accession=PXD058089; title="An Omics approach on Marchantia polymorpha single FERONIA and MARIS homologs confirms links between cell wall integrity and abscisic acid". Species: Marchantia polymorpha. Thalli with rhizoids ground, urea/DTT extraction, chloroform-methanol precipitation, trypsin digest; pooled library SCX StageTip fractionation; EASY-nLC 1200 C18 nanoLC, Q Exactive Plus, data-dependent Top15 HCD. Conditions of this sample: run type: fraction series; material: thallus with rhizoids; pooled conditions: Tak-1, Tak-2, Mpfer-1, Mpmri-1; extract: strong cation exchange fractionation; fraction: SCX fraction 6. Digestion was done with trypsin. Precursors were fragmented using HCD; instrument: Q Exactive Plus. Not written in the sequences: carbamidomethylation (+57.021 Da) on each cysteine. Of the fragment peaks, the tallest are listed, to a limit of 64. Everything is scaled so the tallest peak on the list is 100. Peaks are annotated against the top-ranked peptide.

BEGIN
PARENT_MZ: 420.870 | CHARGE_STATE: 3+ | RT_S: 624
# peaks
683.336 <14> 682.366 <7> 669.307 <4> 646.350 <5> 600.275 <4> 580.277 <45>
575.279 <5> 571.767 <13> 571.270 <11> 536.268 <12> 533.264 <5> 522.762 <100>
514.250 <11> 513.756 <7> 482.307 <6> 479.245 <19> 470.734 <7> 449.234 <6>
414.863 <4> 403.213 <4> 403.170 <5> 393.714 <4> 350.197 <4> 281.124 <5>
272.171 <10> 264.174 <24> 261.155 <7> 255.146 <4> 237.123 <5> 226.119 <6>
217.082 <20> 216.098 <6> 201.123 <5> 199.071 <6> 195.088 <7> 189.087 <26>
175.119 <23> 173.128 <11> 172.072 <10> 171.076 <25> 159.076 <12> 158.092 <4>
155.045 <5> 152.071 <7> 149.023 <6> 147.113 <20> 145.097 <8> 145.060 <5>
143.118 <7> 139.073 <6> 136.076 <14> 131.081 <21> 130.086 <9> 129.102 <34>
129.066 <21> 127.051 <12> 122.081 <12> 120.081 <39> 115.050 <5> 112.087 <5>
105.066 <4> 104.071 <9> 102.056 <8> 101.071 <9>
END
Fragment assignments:
- 175.119: y1 +R
- 272.171: y2 +P
- 264.174: y4++ +RV
- 350.197: y6++ +GD
- 393.714: y7++ +S
- 479.245: y9++ +NG
- 522.762: y10++ +S
- 580.277: y11++ +D
- 217.082: b2 +TD
- 158.092: y1-NH3
- 255.146: y2-NH3
- 682.366: y6-NH3
- 470.734: y9-NH3++
- 513.756: y10-H2O++
- 514.250: y10-NH3++
- 571.270: y11-H2O++
- 571.767: y11-NH3++
- 199.071: b2-H2O
- 189.087: a2
- 414.863: parent-H2O+++
- 127.051: internal-GS-H2O
- 145.060: internal-GS
- 172.072: internal-NG
- 112.087: imm. R-NH3
Candidate sequences:
- TDSNGSGDRVPR	confident, 99%
Mods: none
Chemical formula: C48H81N19O21
Theoretical neutral mass: 1259.5854 Da
Explained intensity: 49%
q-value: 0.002
Protein match: COP1-interacting protein 7 (MARPO_0190s0014, A0A2R6W183)
Location: 1868-1879
Organism: Marchantia polymorpha
Neutral mass: 1259.588 Da
Residues whose order the peaks leave open: N4-G5, G7-D8, R9-V10